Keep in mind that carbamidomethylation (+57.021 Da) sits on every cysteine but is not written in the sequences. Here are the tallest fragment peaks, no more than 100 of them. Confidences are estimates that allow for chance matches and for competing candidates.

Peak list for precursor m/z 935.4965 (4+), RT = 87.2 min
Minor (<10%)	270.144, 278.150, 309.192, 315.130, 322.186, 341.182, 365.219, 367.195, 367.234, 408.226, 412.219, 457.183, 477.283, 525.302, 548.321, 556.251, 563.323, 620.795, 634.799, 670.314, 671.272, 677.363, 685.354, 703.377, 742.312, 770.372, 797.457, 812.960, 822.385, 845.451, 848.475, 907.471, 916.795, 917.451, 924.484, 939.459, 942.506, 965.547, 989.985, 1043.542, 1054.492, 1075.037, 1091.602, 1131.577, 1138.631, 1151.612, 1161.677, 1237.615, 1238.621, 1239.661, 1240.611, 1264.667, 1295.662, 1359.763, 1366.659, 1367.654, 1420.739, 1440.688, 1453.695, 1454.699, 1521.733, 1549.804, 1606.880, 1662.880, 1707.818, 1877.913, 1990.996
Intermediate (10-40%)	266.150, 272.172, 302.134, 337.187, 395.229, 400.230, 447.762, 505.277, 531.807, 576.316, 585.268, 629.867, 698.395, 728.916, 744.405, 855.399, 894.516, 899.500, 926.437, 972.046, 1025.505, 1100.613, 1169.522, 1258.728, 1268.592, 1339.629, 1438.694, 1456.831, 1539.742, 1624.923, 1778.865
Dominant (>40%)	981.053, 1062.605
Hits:
1. GFHDVDALAQDVAVTPAAPPAAPAPTPVPAPVLGQPQR [0.95]
Modified residues: none | Formula: C169H264N46O50 | Theoretical neutral mass: 3737.9529 Da | Precursor mass error: +1.1 ppm | Explained intensity: 71% | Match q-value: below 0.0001 | Protein: Peptidase M1 membrane alanine aminopeptidase domain-containing protein (MXAN_3159, Q1D7L1) | Taxon: Myxococcus xanthus | Order not fixed by the main ion series: G1-D4, P16-A17, P19-A21, P23-A24, L33-Q35, P36-R38
Interpreted peaks: 266.150 APP internal, 270.144 TPA internal, 315.130 AQD internal, 337.187 PAAP internal, 341.182 TPAA internal, 365.219 PVPA internal, 367.195 PAPT internal, 367.234 PVLG internal, 395.229 PTPV internal, 400.230 y3, 408.226 PAAPA internal, 447.762 y8++, 457.183 b4, 505.277 PAAPPA internal, 531.807 y10++, 556.251 b5, 585.268 b11++, 629.867 y12++, 634.799 b12++, 670.314 b13++, 671.272 b6, 698.395 y6, 728.916 y14++, 742.312 b7, 770.372 b15++, 797.457 y7, 812.960 y16++, 848.475 y17++, 855.399 b8, 894.516 y8, 926.437 b9, 965.547 y9, 972.046 y20-H2O++, 981.053 y20++, 1054.492 b10, 1062.605 y10, 1091.602 y23-H2O++, 1100.613 y23++, 1161.677 y11, 1169.522 b11, 1258.728 y12, 1268.592 b12, 1339.629 b13, 1359.763 y13, 1438.694 b14, 1456.831 y14, 1521.733 b15-H2O, 1539.742 b15, 1624.923 y16, 1707.818 b17, 1778.865 b18
Another precursor seems to contribute: AHIEGVEGFFASQLPLR [z=2] - 322.186 b3, 1264.667 y11, 1549.804 y14, 1662.880 y15

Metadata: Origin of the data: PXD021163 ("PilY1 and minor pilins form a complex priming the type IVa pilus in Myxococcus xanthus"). The sample was sourced from Myxococcus xanthus DK 1622. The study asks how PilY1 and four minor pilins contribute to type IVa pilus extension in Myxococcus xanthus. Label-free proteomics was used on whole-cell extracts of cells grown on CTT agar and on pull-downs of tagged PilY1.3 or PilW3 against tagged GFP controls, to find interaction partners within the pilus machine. Experimental condition: strain: DK1622 derivative. The peptides result from digestion with trypsin. Spectrometer: Q Exactive.